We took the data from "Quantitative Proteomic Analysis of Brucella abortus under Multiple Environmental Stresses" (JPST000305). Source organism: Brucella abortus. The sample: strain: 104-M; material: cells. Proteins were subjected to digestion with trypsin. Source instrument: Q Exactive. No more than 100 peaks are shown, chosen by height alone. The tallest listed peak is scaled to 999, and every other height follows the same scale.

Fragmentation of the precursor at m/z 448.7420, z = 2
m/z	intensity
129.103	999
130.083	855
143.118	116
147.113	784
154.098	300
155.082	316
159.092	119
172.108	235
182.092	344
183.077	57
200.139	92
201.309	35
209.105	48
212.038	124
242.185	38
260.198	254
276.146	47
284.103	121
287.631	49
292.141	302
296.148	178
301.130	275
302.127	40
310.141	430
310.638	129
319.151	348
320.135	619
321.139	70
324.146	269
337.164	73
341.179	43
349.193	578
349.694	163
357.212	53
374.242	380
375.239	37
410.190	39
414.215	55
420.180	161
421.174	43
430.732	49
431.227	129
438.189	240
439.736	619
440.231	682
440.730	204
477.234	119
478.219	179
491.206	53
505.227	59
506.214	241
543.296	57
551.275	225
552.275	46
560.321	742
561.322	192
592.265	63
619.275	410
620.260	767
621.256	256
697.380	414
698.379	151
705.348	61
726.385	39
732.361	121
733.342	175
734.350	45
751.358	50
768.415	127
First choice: QAHWNLK, confident
Theoretical neutral mass: 895.4664 Da; Precursor mass error: +3.4 ppm; Matched intensity: 75%; Species: Brucella abortus; Observed mass: 895.469 Da; Stretches of unproven order: none
Assignments:
m/z 129.103: y1-18
m/z 147.113: y1
m/z 159.092: imm(W)
m/z 172.108: a2
m/z 182.092: b2-18
m/z 183.077: b2-17
m/z 209.105: int(AH)
m/z 242.185: y2-18
m/z 260.198: y2
m/z 301.130: int(WN)
m/z 310.141: b5-18^2
m/z 310.638: b5-17^2
m/z 319.151: b5^2
m/z 320.135: b3-17
m/z 321.139: b3-17+i
m/z 324.146: int(HW)
m/z 337.164: b3
m/z 349.193: y5^2
m/z 349.694: y5^2+i
m/z 357.212: y3-17
m/z 374.242: y3
m/z 414.215: int(WNL)
m/z 438.189: int(HWN)
m/z 439.736: precursor-18^2
m/z 440.231: precursor-17^2
m/z 440.730: precursor-17^2+i
m/z 505.227: b4-18
m/z 506.214: b4-17
m/z 543.296: y4-17
m/z 551.275: int(HWNL)
m/z 552.275: int(HWNL)+i
m/z 560.321: y4
m/z 561.322: y4+i
m/z 619.275: b5-18
m/z 620.260: b5-17
m/z 697.380: y5
m/z 698.379: y5+i
m/z 732.361: b6-18
m/z 733.342: b6-17
m/z 734.350: b6-17+i
m/z 768.415: y6